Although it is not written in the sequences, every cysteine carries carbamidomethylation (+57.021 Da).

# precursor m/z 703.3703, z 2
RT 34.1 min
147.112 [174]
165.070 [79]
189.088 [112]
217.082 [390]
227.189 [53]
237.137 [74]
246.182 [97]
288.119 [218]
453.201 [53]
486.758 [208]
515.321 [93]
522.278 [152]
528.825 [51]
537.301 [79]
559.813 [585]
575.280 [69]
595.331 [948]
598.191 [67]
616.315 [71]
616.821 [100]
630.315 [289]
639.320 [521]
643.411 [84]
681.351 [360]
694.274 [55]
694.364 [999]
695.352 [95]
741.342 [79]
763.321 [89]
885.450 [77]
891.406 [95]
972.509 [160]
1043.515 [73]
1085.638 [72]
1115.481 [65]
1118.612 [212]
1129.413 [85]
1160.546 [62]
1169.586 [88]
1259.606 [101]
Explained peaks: y1 = 147.112 | y2 = 246.182 | y5 = 515.321 | y6 = 643.411 | y10 = 1118.612 | y10++ = 559.813 | y11++ = 595.331 | b2 = 217.082 | b3 = 288.119 | b7 = 763.321 | b8 = 891.406 | b11 = 1160.546 | b12 = 1259.606 | b12++ = 630.315 | a2 = 189.088 | precursor-H2O++ = 694.364
Proposed peptide: SEAPLNEKPATVK with a sodium ion in place of a proton (+21.982 Da); the site is not settled
Assignment confidence: 0.90
Taxon: Schizosaccharomyces pombe | Observed mass: 1404.726 Da

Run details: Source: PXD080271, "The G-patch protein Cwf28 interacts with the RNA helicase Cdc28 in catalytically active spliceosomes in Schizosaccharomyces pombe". This sample is of Schizosaccharomyces pombe origin. The study asks which proteins associate with the essential fission yeast G-patch protein Cwf28, to place it within the spliceosome. Native Cwf28-containing complexes were isolated by tandem affinity purification from a TAP-tagged strain and identified by LC-MS/MS. Two biological replicates were each measured in technical duplicate, with no control pulldown. The sample: strain: h- cwf28-TAP::KanMX4; genotype: Cwf28 C-terminally TAP-tagged; material: tandem affinity purification eluate from cells; treatment: bait: Cwf28-TAP; medium: YE + 5S, 32 °C; extract: tandem affinity purification, tryptic digest. enzyme=trypsin. Data were collected with HCD fragmentation on LTQ Orbitrap Elite.